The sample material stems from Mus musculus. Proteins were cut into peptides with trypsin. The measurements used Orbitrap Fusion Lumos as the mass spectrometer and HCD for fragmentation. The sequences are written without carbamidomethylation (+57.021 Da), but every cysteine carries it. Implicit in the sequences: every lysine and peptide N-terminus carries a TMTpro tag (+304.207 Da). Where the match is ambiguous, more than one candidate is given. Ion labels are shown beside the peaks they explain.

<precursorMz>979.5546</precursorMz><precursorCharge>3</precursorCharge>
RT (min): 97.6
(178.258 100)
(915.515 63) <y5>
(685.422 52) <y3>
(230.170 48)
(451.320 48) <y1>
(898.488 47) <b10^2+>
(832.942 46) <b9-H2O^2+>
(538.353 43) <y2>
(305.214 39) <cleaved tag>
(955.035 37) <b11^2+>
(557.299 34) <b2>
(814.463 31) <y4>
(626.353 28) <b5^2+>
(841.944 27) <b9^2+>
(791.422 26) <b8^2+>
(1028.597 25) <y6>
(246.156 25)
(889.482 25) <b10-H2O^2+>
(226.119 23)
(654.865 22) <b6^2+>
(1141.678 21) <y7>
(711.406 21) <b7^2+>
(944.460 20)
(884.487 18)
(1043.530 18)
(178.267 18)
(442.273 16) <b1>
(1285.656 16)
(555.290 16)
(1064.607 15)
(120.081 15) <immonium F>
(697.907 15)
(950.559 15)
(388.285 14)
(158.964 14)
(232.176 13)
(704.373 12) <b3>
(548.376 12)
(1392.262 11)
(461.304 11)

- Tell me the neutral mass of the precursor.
  2935.642 Da. Working: subtract the proton mass 1.00728 from the m/z, then multiply by 3.

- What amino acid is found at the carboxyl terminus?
  K (lysine).

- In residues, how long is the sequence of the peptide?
  17 amino acid residues.

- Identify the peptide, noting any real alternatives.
  HDFKDGICTLLITEFSK
P(correct): 99%

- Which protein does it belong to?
  Myomesin-1 (Myom1, Q62234), residues 1386 to 1402.

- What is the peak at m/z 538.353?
  At m/z 538.353: y2, corresponding to the last 2 residues (SK), charge 1+.